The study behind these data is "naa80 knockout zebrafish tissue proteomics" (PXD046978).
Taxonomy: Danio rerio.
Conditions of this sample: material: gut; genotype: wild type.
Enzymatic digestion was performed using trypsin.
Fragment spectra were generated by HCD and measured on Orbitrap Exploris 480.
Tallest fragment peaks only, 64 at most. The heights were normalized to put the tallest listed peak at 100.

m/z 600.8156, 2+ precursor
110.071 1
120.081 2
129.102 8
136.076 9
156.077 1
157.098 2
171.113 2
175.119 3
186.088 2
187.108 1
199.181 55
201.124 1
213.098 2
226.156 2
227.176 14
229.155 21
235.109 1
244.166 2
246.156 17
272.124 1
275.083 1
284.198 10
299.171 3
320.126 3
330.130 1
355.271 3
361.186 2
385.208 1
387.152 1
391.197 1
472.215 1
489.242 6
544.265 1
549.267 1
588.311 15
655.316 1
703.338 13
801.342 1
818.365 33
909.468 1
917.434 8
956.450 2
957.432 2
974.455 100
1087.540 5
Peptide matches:
1) LIGVDDVQDAR, 99%
Chemical formula: C50H85N15O19
Theoretical neutral mass: 1199.6146 Da
Precursor mass error: +1.7 ppm
Bonds covered: 10 of 10
Taxon: Danio rerio
Neutral mass: 1199.617 Da
Order not fixed by the main ion series: none
Peak labels:
* 175.119 = y1
* 246.156 = y2
* 361.186 = y3
* 489.242 = y4
* 588.311 = y5
* 703.338 = y6
* 818.365 = y7
* 917.434 = y8
* 974.455 = y9
* 1087.540 = y10
* 227.176 = b2
* 284.198 = b3
* 472.215 = y4-NH3
* 801.342 = y7-NH3
* 956.450 = y9-H2O
* 957.432 = y9-NH3
* 199.181 = a2
* 129.102 = internal GV-CO
* 157.098 = internal GV
* 171.113 = internal IG
* 272.124 = internal GVD
* 330.130 = internal VDD
* 385.208 = internal IGVD
* 387.152 = internal GVDD